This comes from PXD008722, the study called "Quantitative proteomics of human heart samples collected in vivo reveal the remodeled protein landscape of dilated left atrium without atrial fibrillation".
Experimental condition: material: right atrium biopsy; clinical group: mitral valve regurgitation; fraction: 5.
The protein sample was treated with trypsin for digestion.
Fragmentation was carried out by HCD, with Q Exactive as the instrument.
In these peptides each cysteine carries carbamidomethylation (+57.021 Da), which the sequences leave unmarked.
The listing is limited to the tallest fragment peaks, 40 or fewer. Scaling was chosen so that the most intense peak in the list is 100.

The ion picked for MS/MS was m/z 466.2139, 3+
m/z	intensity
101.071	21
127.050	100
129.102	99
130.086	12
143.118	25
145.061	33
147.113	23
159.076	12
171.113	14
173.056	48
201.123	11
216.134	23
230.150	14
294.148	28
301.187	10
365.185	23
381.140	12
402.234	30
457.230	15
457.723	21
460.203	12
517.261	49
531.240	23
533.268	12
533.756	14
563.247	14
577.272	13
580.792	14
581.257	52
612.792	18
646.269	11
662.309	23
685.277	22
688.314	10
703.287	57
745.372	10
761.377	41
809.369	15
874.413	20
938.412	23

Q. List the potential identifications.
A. GDASKEDIDTAM[+15.9949]K (very strong, 99%)

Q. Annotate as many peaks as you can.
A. y(1) 147.11, y(2) 294.15, y(3) 365.19, y(5) 581.26, y(7) 809.37, y(8) 938.41, y(9)^2 533.76, y(10)^2 577.27, y(11)^2 612.79, b(2) 173.06, b(7) 703.29, y(1)-18 129.10, y(1)-17 130.09, y(2)-64 230.15, y(3)-64 301.19, y(4)-64 402.23, y(5)-64 517.26, y(5)-18 563.25, y(7)-64 745.37, y(8)-64 874.41, y(11)-64^2 580.79, b(7)-18 685.28, a(2) 145.06, int SKED 460.20

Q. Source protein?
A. Hydroxyacyl-coenzyme A dehydrogenase, mitochondrial (HADH, Q16836), residues 237 to 249.